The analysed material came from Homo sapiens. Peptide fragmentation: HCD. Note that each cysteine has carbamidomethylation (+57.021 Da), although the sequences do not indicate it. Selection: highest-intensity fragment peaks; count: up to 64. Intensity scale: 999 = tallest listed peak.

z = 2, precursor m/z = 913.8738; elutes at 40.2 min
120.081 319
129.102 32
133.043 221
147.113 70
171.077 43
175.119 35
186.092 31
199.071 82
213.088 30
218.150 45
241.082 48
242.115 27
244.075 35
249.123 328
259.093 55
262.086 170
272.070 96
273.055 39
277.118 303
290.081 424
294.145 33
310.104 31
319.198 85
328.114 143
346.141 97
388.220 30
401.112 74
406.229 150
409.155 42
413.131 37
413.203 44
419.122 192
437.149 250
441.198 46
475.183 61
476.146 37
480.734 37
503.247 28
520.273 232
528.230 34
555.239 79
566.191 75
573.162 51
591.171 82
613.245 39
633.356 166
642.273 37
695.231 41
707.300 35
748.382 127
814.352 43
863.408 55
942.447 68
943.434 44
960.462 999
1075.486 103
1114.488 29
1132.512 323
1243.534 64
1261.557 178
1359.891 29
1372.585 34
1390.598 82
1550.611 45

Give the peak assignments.
147.113 y1
218.150 y2
319.198 y3
406.229 y4
520.273 y5
633.356 y6
748.382 y7
863.408 y8
960.462 y9
480.734 y9++
1075.486 y10
1132.512 y11
1261.557 y12
1390.598 y13
1550.611 y14
277.118 b2
437.149 b3
566.191 b4
695.231 b5
129.102 y1-H2O
388.220 y4-H2O
503.247 y5-NH3
942.447 y9-H2O
943.434 y9-NH3
1243.534 y12-H2O
1372.585 y13-H2O
249.123 a2
409.155 a3
213.088 int DP
241.082 int EE-H2O
259.093 int EE
262.086 int EC-CO
272.070 int EC-H2O
290.081 int EC
328.114 int DPD
401.112 int ECE-H2O
419.122 int ECE
441.198 int PDDI
476.146 int CEEG
555.239 int PDDIN
642.273 int PDDINS
120.081 imm F
133.043 imm C(cam)

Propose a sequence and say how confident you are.
FECEEGDPDDINSTAK
Probability correct: 0.99

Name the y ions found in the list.
y1, y2, y3, y4, y5, y6, y7, y8, y9, y10, y11, y12, y13 and y14.

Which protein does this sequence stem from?
Dynactin subunit 4 (DCTN4, Q9UJW0), residues 342 to 357.